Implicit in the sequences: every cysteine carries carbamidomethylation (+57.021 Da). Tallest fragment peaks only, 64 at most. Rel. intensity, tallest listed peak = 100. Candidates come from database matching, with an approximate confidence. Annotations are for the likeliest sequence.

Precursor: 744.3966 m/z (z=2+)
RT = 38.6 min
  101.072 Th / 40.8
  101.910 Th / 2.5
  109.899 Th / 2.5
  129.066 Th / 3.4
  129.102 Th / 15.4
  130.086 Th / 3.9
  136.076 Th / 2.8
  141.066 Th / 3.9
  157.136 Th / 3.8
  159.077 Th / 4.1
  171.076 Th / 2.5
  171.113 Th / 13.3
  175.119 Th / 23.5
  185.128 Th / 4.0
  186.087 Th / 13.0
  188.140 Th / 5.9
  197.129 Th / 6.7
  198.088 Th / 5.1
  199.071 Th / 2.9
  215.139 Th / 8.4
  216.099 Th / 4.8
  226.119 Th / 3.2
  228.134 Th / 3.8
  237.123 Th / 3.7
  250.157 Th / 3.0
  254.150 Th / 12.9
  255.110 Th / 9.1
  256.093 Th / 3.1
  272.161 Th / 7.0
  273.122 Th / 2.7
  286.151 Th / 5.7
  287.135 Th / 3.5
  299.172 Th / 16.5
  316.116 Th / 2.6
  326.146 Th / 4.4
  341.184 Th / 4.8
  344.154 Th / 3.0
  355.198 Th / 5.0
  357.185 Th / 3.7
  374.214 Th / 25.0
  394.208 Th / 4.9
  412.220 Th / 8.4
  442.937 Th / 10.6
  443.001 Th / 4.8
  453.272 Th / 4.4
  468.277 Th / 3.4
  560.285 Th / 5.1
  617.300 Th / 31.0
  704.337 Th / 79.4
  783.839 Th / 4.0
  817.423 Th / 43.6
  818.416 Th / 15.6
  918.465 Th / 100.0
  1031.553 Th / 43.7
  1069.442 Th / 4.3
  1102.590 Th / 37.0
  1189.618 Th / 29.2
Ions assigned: y1 +R at 175.119; y3 +AQ at 374.214; y5 +GE at 560.285; y6 +G at 617.300; y7 +S at 704.337; y8 +L at 817.423; y9 +T at 918.465; y10 +L at 1031.553; y11 +A at 1102.590; y12 +S at 1189.618; b2 +LG at 171.113; b3 +Q at 299.172; y2-NH3 at 286.151; y3-NH3 at 357.185; y7-NH3^2+ at 344.154; int(SA-H2O) at 141.066; int(AL-CO) at 157.136; int(SA) at 159.077; int(AL) at 185.128; int(GQ) at 186.087; int(LT-H2O) at 197.129; int(QS-H2O) at 198.088; int(LT) at 215.139; int(QS) at 216.099; int(SAL-H2O) at 254.150; int(GQS-H2O) at 255.110; int(SAL) at 272.161; int(GQS) at 273.122; int(QSA) at 287.135; Imm-Q at 101.072
First choice: LGQSALTLSGGEAQR [99%]
Mods: none | Theoretical neutral mass: 1486.7740 Da | Precursor error: +3.1 ppm | Explained intensity: 81% | Bonds covered: 11 of 14 | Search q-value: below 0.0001 | Measured neutral mass: 1486.779 Da

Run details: Recorded for this sample: material: cell pellet. Proteolysis was carried out with trypsin. Instrument of acquisition: Q Exactive.